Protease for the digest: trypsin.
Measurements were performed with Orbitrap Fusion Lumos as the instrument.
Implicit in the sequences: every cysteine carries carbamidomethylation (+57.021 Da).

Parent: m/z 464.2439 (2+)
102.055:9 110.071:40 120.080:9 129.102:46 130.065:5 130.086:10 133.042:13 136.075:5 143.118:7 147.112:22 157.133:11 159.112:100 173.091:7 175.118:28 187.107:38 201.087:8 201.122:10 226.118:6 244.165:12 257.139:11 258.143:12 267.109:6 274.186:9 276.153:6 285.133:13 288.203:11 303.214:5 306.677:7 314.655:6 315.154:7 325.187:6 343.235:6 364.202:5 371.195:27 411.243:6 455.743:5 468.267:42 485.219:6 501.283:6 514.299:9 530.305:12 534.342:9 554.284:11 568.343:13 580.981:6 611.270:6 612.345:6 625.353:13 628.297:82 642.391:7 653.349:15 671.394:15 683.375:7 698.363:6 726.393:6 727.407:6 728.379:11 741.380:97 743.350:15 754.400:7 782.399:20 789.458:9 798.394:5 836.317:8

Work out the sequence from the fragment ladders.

The precursor at m/z 464.2439 with charge 2+ has a neutral mass of 926.473 Da.

The y series is read from the C-terminus and starts from water plus a proton (19.018):
y1 175.118: +156.100 = R
y2 274.186: +99.068 = V
y3 411.243: +137.057 = H
y4 468.267: +57.024 = G
y5 628.297: +160.030 = C(+57.02)
y6 741.380: +113.083 = L/I
Last y ion to whole peptide (MH+): 186.10 = a mass that would fit S + V

Together the steps give [gap 186.10]LCGHVR, with each open stretch written as its mass. I and L are not distinguished.

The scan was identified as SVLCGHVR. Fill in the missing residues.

The gap of 186.10 is SV, calculated 186.100.
Whole peptide: calculated 926.476 Da, measured 926.473.

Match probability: 99%
Assignments: immonium H = 110.071 | immonium C(cam) = 133.042 | a2 = 159.112 | y1 = 175.118 | b2 = 187.107 | y2 = 274.186 | y5++ = 314.655 | y6++ = 371.195 | y3 = 411.243 | y4 = 468.267 | y5-NH3 = 611.270 | y5 = 628.297 | y6 = 741.380